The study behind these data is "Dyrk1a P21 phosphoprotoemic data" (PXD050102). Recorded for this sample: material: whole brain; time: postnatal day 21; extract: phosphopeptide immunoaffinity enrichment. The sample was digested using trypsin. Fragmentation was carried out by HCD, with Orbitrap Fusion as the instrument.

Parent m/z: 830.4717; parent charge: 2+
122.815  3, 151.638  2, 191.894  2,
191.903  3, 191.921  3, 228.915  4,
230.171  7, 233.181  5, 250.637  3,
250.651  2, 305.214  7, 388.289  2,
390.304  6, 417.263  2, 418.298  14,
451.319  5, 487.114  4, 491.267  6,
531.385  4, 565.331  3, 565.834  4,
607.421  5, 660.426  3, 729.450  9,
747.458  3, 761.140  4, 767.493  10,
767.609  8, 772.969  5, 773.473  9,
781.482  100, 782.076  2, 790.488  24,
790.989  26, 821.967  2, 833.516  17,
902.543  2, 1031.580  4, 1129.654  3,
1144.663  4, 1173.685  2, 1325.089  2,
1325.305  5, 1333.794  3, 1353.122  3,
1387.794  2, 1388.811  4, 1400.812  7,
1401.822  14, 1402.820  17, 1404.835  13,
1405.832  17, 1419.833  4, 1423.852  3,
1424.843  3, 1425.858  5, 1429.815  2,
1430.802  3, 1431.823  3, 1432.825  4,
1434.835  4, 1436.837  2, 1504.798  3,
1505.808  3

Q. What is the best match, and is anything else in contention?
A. [TMTpro]-IIES[Phospho]PERK[TMTpro] [0.99]

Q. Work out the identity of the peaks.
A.
intact tag 305.21
a1 390.30
y4^2 417.26
b1 418.30
y1 451.32
b2 531.39
y2 607.42
b3 660.43
b4-H3PO4 729.45
precursor-H3PO4^2 781.48
y4 833.52
y5-H3PO4 902.54
y6-H3PO4 1031.58
y7-H3PO4 1144.66

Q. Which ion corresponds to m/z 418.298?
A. The signal at m/z 418.298 corresponds to b1, namely the first residue (I), charge 1+.

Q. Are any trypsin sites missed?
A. Total missed: 1 (after R7).

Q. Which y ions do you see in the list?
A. y1, y2 and y4.

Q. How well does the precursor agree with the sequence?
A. A theoretical m/z of 830.4700 puts the error at +2.1 ppm.